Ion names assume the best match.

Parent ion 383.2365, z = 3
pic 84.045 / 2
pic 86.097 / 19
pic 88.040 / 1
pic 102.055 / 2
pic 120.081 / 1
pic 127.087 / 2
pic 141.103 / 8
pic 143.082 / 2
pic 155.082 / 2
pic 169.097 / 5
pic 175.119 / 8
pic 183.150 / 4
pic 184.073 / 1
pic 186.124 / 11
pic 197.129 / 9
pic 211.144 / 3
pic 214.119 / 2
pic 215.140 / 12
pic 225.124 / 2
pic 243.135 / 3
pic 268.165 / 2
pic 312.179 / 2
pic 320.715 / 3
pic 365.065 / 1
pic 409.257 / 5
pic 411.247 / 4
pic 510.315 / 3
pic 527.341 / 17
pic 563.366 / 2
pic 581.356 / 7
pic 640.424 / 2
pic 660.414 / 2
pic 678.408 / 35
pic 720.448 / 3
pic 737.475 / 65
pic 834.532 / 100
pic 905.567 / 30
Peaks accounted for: 175.119 (y1) | 527.341 (y4) | 640.424 (y5) | 320.715 (y5(2+)) | 737.475 (y6) | 834.532 (y7) | 905.567 (y8) | 243.135 (b2) | 510.315 (y4-NH3) | 720.448 (y6-NH3) | 409.257 (y7-NH3(2+)) | 225.124 (b2-H2O) | 102.055 (a1) | 215.140 (a2) | 141.103 (internal AP-CO) | 169.097 (internal AP) | 183.150 (internal PL-CO) | 197.129 (internal PV) | 211.144 (internal PL) | 563.366 (internal PLPVR) | 660.414 (internal PPLPVR) | 84.045 (imm(E-H2O)) | 86.097 (imm(L/I))
Suggested sequence: ELAPPLPVRR, probability 0.99
Formula: C52H90N16O13
Calculated monoisotopic mass: 1146.6873 Da
Precursor mass error: +0.3 ppm
Explained intensity: 81%
Bonds covered: 6 of 9

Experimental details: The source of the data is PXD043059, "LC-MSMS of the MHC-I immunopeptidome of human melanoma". The biological source of the sample is Homo sapiens. Experimental condition: extract: MHC class I immunoprecipitated peptides. The analysis was done without digesting the sample with a protease. The spectra were recorded on orbitrap.